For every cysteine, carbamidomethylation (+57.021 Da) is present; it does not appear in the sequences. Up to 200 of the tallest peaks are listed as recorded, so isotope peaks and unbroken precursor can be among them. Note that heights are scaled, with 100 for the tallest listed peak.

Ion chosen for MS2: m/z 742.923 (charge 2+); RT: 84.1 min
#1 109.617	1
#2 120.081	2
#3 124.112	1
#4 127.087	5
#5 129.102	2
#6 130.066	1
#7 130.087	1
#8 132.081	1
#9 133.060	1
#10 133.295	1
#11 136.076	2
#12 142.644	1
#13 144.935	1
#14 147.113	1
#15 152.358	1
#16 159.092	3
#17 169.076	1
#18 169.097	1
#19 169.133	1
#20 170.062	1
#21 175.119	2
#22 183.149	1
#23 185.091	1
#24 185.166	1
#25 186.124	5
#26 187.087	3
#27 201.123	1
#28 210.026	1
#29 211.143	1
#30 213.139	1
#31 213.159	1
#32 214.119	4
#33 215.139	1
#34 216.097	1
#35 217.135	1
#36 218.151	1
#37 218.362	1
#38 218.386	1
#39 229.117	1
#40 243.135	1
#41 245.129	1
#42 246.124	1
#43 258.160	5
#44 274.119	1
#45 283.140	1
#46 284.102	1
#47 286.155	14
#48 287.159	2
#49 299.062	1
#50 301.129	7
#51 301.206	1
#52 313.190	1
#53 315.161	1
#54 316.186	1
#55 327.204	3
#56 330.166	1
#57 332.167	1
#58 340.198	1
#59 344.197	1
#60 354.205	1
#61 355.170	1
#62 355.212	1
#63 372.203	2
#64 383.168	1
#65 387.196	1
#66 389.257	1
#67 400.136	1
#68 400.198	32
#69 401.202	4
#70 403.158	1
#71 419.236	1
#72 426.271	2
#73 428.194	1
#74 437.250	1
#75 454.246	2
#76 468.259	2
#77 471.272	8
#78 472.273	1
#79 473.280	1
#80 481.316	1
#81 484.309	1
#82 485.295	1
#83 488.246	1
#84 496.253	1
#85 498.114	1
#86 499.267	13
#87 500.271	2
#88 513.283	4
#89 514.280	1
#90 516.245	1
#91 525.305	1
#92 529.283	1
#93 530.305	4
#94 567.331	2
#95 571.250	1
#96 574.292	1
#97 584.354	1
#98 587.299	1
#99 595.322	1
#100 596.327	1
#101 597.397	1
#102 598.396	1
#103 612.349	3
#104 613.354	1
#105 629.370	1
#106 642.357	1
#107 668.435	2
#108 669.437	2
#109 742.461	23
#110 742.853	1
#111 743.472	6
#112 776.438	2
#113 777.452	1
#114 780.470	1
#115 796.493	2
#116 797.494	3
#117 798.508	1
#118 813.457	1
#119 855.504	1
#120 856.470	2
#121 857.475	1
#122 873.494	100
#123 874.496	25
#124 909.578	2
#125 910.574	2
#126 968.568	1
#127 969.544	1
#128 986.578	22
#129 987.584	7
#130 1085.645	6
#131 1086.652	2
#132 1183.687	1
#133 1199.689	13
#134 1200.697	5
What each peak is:
y9: 873.494
b3: 400.198
y9 isotope: 874.496
y10: 986.578
b2: 286.155
b4: 499.267
y12: 1199.689
a4: 471.272
int. WN: 301.129
y10 isotope: 987.584
y11: 1085.645
y12 isotope: 1200.697
a2: 258.160
int. NV-CO: 186.124
y6-NH3: 513.283
int. NV: 214.119
y6: 530.305
b3 isotope: 401.202
imm. W: 159.092
int. NVI: 327.204
b5: 612.349
y11 isotope: 1086.652
b7: 856.470
b4 isotope: 500.271
imm. F: 120.081
a3: 372.203
y8: 776.438
y1: 175.119
b2 isotope: 287.159
y7: 629.370
b5-NH3: 595.322
int. PF-CO: 217.135
int. PF: 245.129
a4 isotope: 472.273
y9^2+: 437.250
int. PFV: 344.197
b5 isotope: 613.354
int. VI: 213.159
int. IP: 211.143
b5-NH3 isotope: 596.327
y10-NH3: 969.544
b7 isotope: 857.475
a5: 584.354
int. IP-CO: 183.149
int. VI-CO: 185.166
b3-NH3: 383.168
Rank 1: VWNVIPFVGAGLGR (almost certain)
Molecular formula: C71H109N19O16
Calculated monoisotopic mass: 1483.8300 Da
Backbone bonds with an ion: 8 of 13
Protein's organism: Segatella baroniae
Order taken from the database: V1-W2, G9-G13

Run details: The material is from Segatella baroniae B14. The sample: strain: B14; material: cells; medium: M2-B. Peptides were produced with trypsin as the protease. Instrument = Q Exactive HF; fragmentation = HCD.